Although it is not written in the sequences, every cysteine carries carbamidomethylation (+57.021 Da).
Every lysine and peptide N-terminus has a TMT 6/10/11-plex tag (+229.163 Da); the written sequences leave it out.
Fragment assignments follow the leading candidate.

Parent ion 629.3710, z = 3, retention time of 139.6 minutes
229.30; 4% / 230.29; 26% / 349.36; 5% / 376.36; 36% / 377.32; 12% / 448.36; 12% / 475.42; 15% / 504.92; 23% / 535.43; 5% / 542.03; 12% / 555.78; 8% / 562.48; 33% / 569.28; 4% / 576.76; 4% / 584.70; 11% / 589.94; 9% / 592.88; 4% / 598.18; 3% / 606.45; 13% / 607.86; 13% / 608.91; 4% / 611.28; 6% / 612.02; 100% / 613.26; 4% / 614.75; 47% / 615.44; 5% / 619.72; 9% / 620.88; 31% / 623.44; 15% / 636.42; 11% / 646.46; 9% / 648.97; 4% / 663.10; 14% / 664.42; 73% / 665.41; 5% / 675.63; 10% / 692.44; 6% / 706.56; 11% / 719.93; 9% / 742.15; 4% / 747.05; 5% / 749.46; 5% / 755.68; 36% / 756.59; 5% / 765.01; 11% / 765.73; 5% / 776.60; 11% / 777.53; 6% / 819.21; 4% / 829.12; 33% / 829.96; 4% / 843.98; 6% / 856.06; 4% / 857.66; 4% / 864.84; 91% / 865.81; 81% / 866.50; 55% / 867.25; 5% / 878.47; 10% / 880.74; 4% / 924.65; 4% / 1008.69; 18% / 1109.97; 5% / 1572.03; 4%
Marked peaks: no ion series assigned
ID: none found
Neutral mass: 1885.091 Da

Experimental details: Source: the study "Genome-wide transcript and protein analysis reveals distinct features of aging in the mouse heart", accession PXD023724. The sample originates from Mus musculus. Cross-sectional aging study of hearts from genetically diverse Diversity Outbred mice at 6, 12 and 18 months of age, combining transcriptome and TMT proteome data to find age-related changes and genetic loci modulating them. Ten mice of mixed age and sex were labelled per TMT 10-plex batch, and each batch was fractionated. The sample: strain: Diversity Outbred; material: heart; mixed in run: 10 mice of ages 6, 12 and 18 months, both sexes. Proteolysis was carried out with trypsin. The measurements used Orbitrap Fusion as the mass spectrometer and CID for fragmentation. Fragment tolerance: 0.5 m/z.